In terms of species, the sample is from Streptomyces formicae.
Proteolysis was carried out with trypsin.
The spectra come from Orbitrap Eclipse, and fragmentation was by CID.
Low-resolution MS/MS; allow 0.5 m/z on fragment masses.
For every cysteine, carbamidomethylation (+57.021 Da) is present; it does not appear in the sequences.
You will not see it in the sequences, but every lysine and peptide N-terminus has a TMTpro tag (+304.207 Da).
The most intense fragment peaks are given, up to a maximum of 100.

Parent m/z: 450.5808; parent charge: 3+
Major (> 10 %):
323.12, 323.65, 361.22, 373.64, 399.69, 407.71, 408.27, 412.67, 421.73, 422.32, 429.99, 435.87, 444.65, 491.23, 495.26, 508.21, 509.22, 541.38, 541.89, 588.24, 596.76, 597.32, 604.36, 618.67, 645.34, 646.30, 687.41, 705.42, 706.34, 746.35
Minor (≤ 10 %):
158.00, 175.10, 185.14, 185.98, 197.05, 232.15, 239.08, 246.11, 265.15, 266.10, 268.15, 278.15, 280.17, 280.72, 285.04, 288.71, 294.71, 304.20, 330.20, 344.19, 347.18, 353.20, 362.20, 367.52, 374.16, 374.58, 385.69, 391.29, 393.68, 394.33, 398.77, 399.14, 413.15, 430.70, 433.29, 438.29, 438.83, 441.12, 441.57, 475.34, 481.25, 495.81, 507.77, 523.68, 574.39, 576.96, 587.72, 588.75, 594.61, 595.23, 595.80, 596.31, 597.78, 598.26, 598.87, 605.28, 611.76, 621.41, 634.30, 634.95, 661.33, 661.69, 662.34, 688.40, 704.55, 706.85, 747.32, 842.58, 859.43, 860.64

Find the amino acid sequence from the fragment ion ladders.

Given a precursor m/z of 450.5808 and a charge of 3+, the neutral mass equals 1348.721 Da.

y series, read from the C-terminus, beginning at water plus a proton (19.018):
y1 175.10: +156.08 = R
y2 304.20: +129.10 = E
y3 361.22: +57.02 = G
y4 508.21: +146.99 = F
y5 645.34: +137.13 = H
y6 746.35: +101.01 = T
y7 859.43: +113.08 = L/I
From the last y ion to the whole peptide (MH+): 490.30 = W with the terminal +304.21

b series from the N-terminal end, starting value H+ (1.007):
b2 604.36: +603.35 = a gap that may be L/I + W, after taking off the terminal +304.21 (this step gives no order)
b3 705.42: +101.06 = T

So the match is WLTHFGER, and its mass works out to 1348.721 Da. The masses do not tell L from I, so that choice is not read from the ladders.

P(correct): 99%
Peak identities: 508.21 -> y4 | 444.65 -> prec-18^3 | 323.12 -> y5^2 | 361.22 -> y3 | 421.73 -> b4^2 | 705.42 -> b3 | 645.34 -> y5 | 604.36 -> b2 | 373.64 -> y6^2 | 509.22 -> y4 isotope | 588.24 -> b7^2 | 491.23 -> b1 or y4-17 | 495.26 -> b5^2 | 646.30 -> y5 isotope | 746.35 -> y6 | 687.41 -> b3-18 | 706.34 -> b3 isotope | 175.10 -> y1 | 605.28 -> b2 isotope | 344.19 -> y3-17 | 362.20 -> y3 isotope | 304.20 -> y2 | 688.40 -> b3-18 isotope | 859.43 -> y7 | 747.32 -> y6 isotope